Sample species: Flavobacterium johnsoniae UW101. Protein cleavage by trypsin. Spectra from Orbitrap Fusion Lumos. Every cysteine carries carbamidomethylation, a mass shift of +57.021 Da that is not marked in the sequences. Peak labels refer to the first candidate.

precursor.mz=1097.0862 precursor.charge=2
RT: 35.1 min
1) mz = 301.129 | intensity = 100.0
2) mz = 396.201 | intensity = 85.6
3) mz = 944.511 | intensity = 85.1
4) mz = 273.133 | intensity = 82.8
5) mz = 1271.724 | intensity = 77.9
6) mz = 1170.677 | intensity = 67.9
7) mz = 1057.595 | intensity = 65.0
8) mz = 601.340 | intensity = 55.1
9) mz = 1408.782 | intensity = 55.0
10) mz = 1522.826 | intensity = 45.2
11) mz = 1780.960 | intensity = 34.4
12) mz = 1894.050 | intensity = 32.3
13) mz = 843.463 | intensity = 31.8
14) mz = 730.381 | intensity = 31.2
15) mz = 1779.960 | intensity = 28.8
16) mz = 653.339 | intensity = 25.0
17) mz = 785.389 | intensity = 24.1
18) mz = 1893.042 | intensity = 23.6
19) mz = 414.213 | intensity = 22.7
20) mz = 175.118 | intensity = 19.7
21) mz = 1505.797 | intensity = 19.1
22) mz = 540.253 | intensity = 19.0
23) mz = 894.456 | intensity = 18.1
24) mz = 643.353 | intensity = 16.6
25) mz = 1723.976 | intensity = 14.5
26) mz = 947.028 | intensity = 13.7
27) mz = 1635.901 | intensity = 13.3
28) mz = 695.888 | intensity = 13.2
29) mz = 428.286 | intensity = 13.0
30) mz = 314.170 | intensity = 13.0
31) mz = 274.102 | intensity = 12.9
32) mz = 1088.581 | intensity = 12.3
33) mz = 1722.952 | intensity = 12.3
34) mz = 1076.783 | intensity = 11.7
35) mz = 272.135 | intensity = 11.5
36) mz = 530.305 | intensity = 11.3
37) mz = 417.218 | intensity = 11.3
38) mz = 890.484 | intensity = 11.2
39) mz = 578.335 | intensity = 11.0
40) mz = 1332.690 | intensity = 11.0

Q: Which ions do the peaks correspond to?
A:
  175.118 y1 +R
  417.218 y3 +QN
  530.305 y4 +I
  601.340 y5 +A
  730.381 y6 +E
  843.463 y7 +I
  944.511 y8 +T
  1057.595 y9 +L
  1170.677 y10 +L
  1271.724 y11 +T
  1408.782 y12 +H
  1522.826 y13 +N
  1635.901 y14 +I
  1722.952 y15 +S
  1779.960 y16 +G
  890.484 y16^2
  1893.042 y17 +L
  947.028 y17^2
  301.129 b2 +HY
  414.213 b3 +L
  785.389 b7
  272.135 y2-17
  695.888 y12-18^2
  1505.797 y13-17
  396.201 b3-18
  540.253 b5-18
  653.339 b6-18
  1332.690 b12-18
  273.133 a2
  1088.581 precursor-17^2
  314.170 int. IEA
  1780.960 y16 isotope
  1894.050 y17 isotope

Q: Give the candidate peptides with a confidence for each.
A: HYLGSINHTLLTIEAIQNR
Match confidence: 0.99

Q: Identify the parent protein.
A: ATP-dependent dethiobiotin synthetase BioD (bioD, A5FLS7), residues 129 to 147.

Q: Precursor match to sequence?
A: Theoretical m/z = 1097.0924, thus error = -5.6 ppm.

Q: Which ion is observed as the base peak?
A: What appears at m/z 301.129 is b2, namely the first 2 residues (HY), charge 1+.

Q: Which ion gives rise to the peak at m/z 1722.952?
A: The peak at m/z 1722.952 is the ion y15, which here means the last 15 residues (SINHTLLTIEAIQNR), charge 1+.